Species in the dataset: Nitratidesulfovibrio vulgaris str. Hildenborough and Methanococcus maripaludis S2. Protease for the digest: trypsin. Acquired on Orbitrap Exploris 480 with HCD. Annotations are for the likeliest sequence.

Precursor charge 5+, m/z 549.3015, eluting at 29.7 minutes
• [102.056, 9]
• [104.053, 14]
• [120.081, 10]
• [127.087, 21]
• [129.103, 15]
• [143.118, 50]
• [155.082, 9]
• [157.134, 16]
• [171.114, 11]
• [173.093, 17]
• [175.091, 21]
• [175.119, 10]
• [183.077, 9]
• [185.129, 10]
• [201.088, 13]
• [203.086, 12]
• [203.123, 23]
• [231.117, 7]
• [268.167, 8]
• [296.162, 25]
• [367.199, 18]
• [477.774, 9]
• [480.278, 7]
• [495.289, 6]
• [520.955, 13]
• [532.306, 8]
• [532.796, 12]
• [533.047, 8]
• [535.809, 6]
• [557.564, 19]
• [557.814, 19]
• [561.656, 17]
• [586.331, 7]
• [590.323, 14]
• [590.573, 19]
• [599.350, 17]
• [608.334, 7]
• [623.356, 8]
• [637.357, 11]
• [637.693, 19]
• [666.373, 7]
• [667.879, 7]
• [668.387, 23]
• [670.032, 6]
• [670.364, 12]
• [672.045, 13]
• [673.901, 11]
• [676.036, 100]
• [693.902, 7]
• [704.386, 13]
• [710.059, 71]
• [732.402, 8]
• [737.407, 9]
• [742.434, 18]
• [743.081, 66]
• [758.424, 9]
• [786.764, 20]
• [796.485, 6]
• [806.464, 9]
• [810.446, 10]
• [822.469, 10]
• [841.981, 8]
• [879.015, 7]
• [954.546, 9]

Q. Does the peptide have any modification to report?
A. None to report.

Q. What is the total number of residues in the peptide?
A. Residue count: 24.

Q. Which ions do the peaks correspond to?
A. 102.056 is a1; 104.053 is imm(M); 173.093 is a2; 175.119 is y1; 183.077 is b2-H2O; 201.088 is b2; 296.162 is b3-H2O; 367.199 is b4-H2O; 480.278 is y8²⁺; 637.357 is y11²⁺; 668.387 is y6; 672.045 is y17³⁺; 693.902 is y12²⁺; 710.059 is y18³⁺; 743.081 is y19³⁺; 758.424 is y13²⁺; 786.764 is y20³⁺; 796.485 is y7; 810.446 is y21³⁺; 822.469 is y14²⁺; 879.015 is y15²⁺

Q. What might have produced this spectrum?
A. EALAMVNEQLKEIGKEYKGTVHVR
Probability correct: 0.99